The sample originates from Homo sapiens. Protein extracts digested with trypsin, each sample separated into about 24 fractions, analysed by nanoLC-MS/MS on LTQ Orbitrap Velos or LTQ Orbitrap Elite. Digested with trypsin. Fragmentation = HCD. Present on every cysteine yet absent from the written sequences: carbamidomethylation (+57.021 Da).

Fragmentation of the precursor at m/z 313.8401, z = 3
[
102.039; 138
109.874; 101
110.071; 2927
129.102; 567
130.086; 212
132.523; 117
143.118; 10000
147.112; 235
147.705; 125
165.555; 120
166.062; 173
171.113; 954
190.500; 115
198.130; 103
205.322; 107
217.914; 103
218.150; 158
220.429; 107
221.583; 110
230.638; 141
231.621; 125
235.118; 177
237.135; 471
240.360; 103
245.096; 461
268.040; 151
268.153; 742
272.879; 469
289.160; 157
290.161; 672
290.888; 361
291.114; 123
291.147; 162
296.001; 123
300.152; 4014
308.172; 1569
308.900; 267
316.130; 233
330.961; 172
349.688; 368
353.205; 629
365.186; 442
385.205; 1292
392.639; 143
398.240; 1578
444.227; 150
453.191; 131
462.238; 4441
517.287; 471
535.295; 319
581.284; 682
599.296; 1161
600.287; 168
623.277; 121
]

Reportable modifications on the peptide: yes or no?
Affirmative: oxidation on M7.

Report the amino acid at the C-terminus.
Lysine, K.

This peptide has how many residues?
9 amino acid residues.

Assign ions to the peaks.
147.112: y1, 218.150: y2, 365.186: y3, 462.238: y4, 231.621: y4^2, 599.296: y5, 300.152: y5^2, 349.688: y6^2, 385.205: y7^2, 171.113: b2, 129.102: y1-H2O, 130.086: y1-NH3, 398.240: y4-CH4SO, 444.227: y4-H2O, 535.295: y5-CH4SO, 268.153: y5-CH4SO^2, 353.205: y7-CH4SO^2, 230.638: b5-H2O^2, 143.118: a2, 235.118: internal HP, 237.135: internal VH, 245.096: internal PM(ox), 308.172: internal AVH, 316.130: internal PM(ox)A, 453.191: internal HPM(ox)A, 110.071: immonium H

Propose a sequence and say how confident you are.
GIAVHPM(ox)AK
ID confidence: 0.99

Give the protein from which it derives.
Pro-epidermal growth factor (EGF, P01133), residues 602 to 610.

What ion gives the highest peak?
The peak at m/z 143.118 is assigned to a2, which represents the first 2 residues (GI), charge 1+, minus CO.